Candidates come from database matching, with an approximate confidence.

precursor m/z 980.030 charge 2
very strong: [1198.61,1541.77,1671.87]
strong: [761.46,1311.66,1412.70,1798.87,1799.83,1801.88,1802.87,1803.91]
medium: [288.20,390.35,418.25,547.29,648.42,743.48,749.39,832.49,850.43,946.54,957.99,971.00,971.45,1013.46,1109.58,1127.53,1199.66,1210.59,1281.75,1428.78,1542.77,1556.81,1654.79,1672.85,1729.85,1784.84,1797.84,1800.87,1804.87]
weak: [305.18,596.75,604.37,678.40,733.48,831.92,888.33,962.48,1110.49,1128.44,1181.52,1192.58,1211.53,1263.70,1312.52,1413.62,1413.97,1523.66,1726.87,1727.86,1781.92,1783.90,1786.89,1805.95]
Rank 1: [TMTpro]-IETIANYTAFQDLR
Estimated probability: 99%
Close rivals: -
Modifications: a TMTpro tag on the N-terminus; Elemental formula: C82[13C]7H140N20[15N]2O27; Intensity explained: 67%; Cleavages seen: 13 of 13; From protein: Lipid II isoglutaminyl synthase (glutamine-hydrolyzing) subunit MurT (murT, A0A291Q1J9); Location: 394-407; Protein's organism: Streptomyces formicae; Precursor neutral mass: 1958.045 Da
Fragment ions: 288.20: y2, 390.35: a1, 418.25: b1, 547.29: b2, 648.42: b3, 678.40: y5, 733.48: a4, 743.48: b4-H2O, 749.39: y6, 761.46: b4, 832.49: b5, 850.43: y7, 946.54: b6, 971.00: parent-H2O(2+), 1013.46: y8, 1109.58: b7, 1127.53: y9, 1128.44: y9 M+1, 1181.52: y10-NH3, 1192.58: b8-H2O, 1198.61: y10, 1199.66: y10 M+1, 1210.59: b8, 1211.53: b8 M+1, 1263.70: b9-H2O, 1281.75: b9, 1311.66: y11, 1312.52: y11 M+1, 1412.70: y12, 1413.62: y12 M+1, 1428.78: b10, 1523.66: y13-H2O, 1541.77: y13, 1542.77: y13 M+1, 1556.81: b11, 1654.79: b12-NH3, 1671.87: b12, 1672.85: b12 M+1, 1784.84: b13

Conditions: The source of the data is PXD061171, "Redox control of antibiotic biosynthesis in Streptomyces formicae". Organism(s): Streptomyces formicae. Experimental condition: material: whole-cell biomass; medium: SFM agar; time: 5 days growth. Protease used: trypsin. MS instrument: Orbitrap Eclipse | fragmentation: CID. Fragments were measured at unit resolution, so match them within 0.5 m/z.